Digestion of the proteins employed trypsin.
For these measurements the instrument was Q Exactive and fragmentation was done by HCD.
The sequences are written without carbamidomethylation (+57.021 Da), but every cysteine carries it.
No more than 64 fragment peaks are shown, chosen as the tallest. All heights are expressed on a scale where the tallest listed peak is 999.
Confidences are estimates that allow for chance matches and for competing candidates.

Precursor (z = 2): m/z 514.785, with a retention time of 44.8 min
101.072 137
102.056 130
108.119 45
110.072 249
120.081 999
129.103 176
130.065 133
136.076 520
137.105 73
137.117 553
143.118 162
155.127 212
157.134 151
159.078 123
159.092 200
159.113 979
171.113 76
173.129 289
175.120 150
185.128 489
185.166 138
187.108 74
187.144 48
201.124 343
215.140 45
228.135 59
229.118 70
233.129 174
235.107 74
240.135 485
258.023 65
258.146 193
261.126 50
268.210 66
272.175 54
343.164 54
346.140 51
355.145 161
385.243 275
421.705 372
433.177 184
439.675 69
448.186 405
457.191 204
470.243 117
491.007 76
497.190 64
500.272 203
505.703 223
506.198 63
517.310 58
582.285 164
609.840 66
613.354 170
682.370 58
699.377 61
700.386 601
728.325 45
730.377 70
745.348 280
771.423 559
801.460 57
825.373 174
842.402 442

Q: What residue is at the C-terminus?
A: R, arginine.

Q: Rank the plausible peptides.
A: GSLASLDSLR[+10.0083] - 0.99

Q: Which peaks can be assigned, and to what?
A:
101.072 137 unassigned
102.056 130 unassigned
108.119 45 unassigned
110.072 249 unassigned
120.081 999 unassigned
129.103 176 unassigned
130.065 133 unassigned
136.076 520 unassigned
137.105 73 unassigned
137.117 553 unassigned
143.118 162 unassigned
155.127 212 unassigned
157.134 151 unassigned
159.078 123 unassigned
159.092 200 unassigned
159.113 979 unassigned
171.113 76 unassigned
173.129 289 unassigned
175.120 150 unassigned
185.128 489 y1
185.166 138 unassigned
187.108 74 unassigned
187.144 48 unassigned
201.124 343 unassigned
215.140 45 unassigned
228.135 59 unassigned
229.118 70 unassigned
233.129 174 unassigned
235.107 74 unassigned
240.135 485 b3-H2O
258.023 65 unassigned
258.146 193 b3
261.126 50 unassigned
268.210 66 unassigned
272.175 54 unassigned
343.164 54 unassigned
346.140 51 unassigned
355.145 161 unassigned
385.243 275 y3
421.705 372 unassigned
433.177 184 unassigned
439.675 69 unassigned
448.186 405 unassigned
457.191 204 unassigned
470.243 117 unassigned
491.007 76 unassigned
497.190 64 unassigned
500.272 203 y4
505.703 223 unassigned
506.198 63 unassigned
517.310 58 unassigned
582.285 164 unassigned
609.840 66 unassigned
613.354 170 y5
682.370 58 y6-H2O
699.377 61 unassigned
700.386 601 y6
728.325 45 unassigned
730.377 70 unassigned
745.348 280 unassigned
771.423 559 y7
801.460 57 unassigned
825.373 174 unassigned
842.402 442 unassigned

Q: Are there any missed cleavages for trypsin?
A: Missed cleavages: none.

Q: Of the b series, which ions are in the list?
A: b3.

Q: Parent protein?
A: Catenin delta-1 (CTNND1, O60716, Homo sapiens), residues 345 to 354.

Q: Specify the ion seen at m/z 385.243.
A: m/z: 385.243 | Ion: y3 | Description: the last 3 residues (SLR), charge 1+